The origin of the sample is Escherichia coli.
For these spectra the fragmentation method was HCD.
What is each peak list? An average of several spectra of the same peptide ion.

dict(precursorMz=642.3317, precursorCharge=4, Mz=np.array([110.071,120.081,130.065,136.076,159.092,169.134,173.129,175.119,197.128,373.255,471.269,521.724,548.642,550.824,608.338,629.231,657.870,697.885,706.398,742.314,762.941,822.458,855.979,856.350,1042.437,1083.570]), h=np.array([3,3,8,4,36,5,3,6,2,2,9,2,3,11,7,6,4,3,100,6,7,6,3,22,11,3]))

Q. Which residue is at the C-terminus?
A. R = arginine.

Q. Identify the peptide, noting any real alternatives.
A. HNDFDLNWIPVDSIERIEVVR
Confidence: very high, 99%
Not ruled out: none close

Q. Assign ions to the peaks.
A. H immonium at 110.07; F immonium at 120.08; W immonium at 159.09; internal PV-CO at 169.13; y1 at 175.12; internal PV at 197.13; y3 at 373.26; y12³⁺ at 471.27; b8²⁺ at 521.72; y9²⁺ at 550.82; y10²⁺ at 608.34; b5 at 629.23; y11²⁺ at 657.87; y12-NH3²⁺ at 697.89; y12²⁺ at 706.40; b6 at 742.31; y13²⁺ at 762.94; y14²⁺ at 855.98; b7 at 856.35; b8 at 1042.44

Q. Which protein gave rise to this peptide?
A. Colicin I receptor (cirA, P17315), residues 117 to 137.

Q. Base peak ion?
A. m/z 706.398 is identified as y12²⁺, representing the last 12 residues (PVDSIERIEVVR), charge 2+.

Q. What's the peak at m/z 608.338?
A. Ion y10²⁺ is the peak at m/z 608.338: the last 10 residues (DSIERIEVVR), charge 2+.

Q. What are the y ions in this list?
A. y1, y3, y9, y10, y11, y12, y13 and y14.